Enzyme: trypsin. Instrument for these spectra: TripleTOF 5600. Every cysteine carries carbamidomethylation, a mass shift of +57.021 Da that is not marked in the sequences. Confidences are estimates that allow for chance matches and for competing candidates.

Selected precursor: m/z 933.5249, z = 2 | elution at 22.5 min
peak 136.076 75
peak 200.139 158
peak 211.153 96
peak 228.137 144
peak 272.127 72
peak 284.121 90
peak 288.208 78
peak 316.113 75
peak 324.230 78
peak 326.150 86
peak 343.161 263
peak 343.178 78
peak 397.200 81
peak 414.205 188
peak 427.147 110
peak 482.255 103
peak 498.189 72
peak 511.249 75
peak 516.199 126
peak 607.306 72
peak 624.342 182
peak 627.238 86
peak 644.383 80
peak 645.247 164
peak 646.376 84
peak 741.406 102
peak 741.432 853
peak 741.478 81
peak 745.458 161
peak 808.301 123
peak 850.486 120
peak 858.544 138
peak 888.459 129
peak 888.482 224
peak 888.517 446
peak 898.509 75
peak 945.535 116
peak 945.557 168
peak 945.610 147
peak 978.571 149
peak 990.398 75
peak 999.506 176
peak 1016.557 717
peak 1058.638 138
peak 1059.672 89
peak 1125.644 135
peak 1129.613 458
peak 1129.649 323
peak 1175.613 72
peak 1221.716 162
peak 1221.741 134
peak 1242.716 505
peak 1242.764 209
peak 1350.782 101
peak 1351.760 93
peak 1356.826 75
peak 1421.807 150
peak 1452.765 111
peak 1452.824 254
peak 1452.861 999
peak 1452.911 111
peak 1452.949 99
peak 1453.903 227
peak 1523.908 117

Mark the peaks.
200.14 = a2, 228.14 = b2, 288.21 = y2, 324.23 = int. PIL, 343.16 = b3, 414.21 = b4, 511.25 = b5, 607.31 = b6-NH3, 624.34 = b6, 644.38 = y5, 741.43 = y6, 888.48 = y7, 978.57 = b9, 999.51 = y8-NH3, 1016.56 = y8, 1125.64 = b10, 1129.65 = y9, 1242.72 = y10, 1452.86 = y12, 1523.91 = y13

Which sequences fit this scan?
NIDAPILLQFPQDILR
Match confidence: 0.99
Other contenders: -

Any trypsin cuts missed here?
No site was missed.